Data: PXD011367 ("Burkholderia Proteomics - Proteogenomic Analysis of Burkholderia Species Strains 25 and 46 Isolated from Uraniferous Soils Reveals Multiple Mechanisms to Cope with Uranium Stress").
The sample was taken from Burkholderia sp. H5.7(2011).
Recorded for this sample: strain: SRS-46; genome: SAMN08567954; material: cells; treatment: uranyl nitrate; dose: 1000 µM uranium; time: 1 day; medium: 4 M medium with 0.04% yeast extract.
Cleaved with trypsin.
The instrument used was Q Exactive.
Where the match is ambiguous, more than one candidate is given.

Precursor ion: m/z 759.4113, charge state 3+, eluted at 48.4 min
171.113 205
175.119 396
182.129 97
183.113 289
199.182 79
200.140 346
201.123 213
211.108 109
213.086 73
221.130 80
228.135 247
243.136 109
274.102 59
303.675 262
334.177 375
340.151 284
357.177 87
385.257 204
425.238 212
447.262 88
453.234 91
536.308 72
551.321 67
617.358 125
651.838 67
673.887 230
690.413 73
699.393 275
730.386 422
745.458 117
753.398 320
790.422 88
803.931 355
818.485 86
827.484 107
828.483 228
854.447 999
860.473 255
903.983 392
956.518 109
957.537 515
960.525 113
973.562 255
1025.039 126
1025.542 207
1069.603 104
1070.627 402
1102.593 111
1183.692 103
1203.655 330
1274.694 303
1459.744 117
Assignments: 175.119 y1 | 617.358 y5 | 745.458 y6 | 860.473 y7 | 973.562 y8 | 1102.593 y9 | 1203.655 y10 | 1274.694 y11 | 730.386 y13^2+ | 803.931 y14^2+ | 854.447 y15^2+ | 903.983 y16^2+ | 960.525 y17^2+ | 1025.039 y18^2+ | 228.135 b2 | 357.177 b3 | 211.108 b2-NH3 | 340.151 b3-NH3 | 453.234 b4-NH3 | 551.321 b5-H2O | 200.140 a2 | 753.398 prec-H2O^3+ | 183.113 internal VT-H2O | 201.123 internal VT | 243.136 internal EL | 1025.542 y18^2+ 13C
Potential peptides:
1. QVELVTFGQATELDKSLIER, probability 99%
Elemental formula: C100H166N26O34; Theoretical neutral mass: 2275.2060 Da; Matched intensity: 61%; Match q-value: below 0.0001; Residues the ladder does not order: Q1-V2, G8-Q9, S16-E19
Probable second peptide in the scan: GLYLLEKWQPIR/2 at m/z 758.44, with 171.113 b2 | 334.177 b3 | 385.257 y3 | 447.262 b4 | 699.393 y5 | 827.484 y6